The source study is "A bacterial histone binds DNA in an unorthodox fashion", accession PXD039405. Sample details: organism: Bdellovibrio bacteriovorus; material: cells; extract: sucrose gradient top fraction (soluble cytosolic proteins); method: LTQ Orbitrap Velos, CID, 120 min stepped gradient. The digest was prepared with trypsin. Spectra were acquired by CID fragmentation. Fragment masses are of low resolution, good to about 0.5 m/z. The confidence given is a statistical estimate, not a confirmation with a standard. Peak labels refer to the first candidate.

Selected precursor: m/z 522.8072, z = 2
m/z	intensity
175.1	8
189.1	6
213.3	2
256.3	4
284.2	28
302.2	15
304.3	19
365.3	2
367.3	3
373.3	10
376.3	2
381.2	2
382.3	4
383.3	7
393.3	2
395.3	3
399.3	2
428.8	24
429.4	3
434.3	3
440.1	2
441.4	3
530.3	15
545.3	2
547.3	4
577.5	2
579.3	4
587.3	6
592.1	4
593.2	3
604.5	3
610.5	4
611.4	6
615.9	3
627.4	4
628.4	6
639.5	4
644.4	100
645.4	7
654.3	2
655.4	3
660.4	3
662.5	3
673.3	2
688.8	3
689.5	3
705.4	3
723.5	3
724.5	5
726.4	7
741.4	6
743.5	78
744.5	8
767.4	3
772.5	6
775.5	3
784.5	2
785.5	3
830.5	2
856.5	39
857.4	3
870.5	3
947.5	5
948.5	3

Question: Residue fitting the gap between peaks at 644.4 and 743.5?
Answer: With a residue mass of 99.1, valine (V) matches the gap of 99.1.

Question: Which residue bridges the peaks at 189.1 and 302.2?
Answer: The two peaks differ by 113.1; this matches leucine or isoleucine (L/I), residue mass 113.1.

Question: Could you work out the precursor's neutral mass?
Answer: The neutral mass is 1043.600 Da, from (m/z − 1.00728) × 2.

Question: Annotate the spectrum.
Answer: 175.1 y1, 189.1 b2, 284.2 b3-H2O, 302.2 b3, 304.3 y2, 373.3 a4, 383.3 b4-H2O, 399.3 y3-H2O, 428.8 y7^2, 530.3 y4, 610.5 b6-H2O, 611.4 b6-NH3, 627.4 y5-NH3, 628.4 b6, 644.4 y5, 645.4 y5 iso1, 723.5 b7-H2O, 724.5 b7-NH3, 726.4 y6-NH3, 741.4 b7, 743.5 y6, 744.5 y6 iso1, 856.5 y7, 857.4 y7 iso1, 870.5 b8

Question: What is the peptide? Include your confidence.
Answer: {"STIVNLLER": "firm, 99%"}

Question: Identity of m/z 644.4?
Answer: That peak, m/z 644.4, is y5: the last 5 residues (NLLER), charge 1+.

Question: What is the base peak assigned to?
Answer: mz=644.4; ion=y5; description=the last 5 residues (NLLER), charge 1+

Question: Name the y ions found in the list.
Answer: y1, y2, y4, y5, y6 and y7.

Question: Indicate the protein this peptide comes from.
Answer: ABC transporter (B9G79_17505, A0A1Z3NCP7, Bdellovibrio bacteriovorus), residues 376 to 384; the same sequence is also encoded elsewhere (other genes: 3).